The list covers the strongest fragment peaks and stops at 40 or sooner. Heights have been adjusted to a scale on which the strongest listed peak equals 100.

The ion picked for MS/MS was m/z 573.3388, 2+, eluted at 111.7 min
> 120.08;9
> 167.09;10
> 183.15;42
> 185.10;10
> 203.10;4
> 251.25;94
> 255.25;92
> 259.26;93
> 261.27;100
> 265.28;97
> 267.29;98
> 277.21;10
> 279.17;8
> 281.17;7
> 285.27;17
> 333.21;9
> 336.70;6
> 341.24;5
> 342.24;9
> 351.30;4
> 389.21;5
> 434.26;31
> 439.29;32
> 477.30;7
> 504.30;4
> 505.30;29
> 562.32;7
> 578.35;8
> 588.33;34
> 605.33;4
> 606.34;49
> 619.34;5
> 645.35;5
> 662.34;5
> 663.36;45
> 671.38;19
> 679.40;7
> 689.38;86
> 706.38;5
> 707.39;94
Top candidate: (+304.21)-EATTPPII
ID confidence: secure
Modified residues: a TMTpro tag on the N-terminus; Chemical formula: C46[13C]7H89N9[15N]2O16; Bond coverage: 5 of 7; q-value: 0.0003; Neutral mass: 1144.663 Da; Peptide ends: one end was not made by the enzyme; Order taken from the database: P6-I8
Identified fragments:
342.24  y3
434.26  b1
439.29  y4
477.30  a2
505.30  b2
578.35  a3
588.33  b3-H2O
606.34  b3
679.40  a4
689.38  b4-H2O
707.39  b4

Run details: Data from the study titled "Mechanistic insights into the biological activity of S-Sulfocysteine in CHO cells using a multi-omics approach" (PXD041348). Source organism: Cricetulus griseus. Sample conditions: run type: fraction series; strain: CHO-K1 GS; material: cells; extract: tryptic peptides, high pH reversed-phase fraction; fraction: fraction 1. Proteolytic enzyme: trypsin. Instrument for these spectra: timsTOF Pro.